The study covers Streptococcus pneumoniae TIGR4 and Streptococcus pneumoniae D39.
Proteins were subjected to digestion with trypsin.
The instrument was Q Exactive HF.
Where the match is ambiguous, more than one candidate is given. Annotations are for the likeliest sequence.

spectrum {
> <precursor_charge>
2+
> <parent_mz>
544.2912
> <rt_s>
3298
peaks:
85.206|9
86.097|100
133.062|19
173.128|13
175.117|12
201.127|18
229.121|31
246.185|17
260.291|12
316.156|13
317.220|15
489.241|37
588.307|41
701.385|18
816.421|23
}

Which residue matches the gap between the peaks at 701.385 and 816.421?
The two peaks differ by 115.036; this matches aspartate (D), residue mass 115.027.

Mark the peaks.
86.10 (immonium L/I) | 588.31 (y5) | 489.24 (y4) | 816.42 (y7) | 701.39 (y6) | 175.12 (y1)

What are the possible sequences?
ASLDLVENAR
Confidence: very high, 99%
Could also be: n/a

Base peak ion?
The ion at m/z 86.097 is immonium L/I, corresponding to the immonium ion of leucine or isoleucine.

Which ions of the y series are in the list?
y1, y4, y5, y6 and y7.

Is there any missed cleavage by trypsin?
Zero.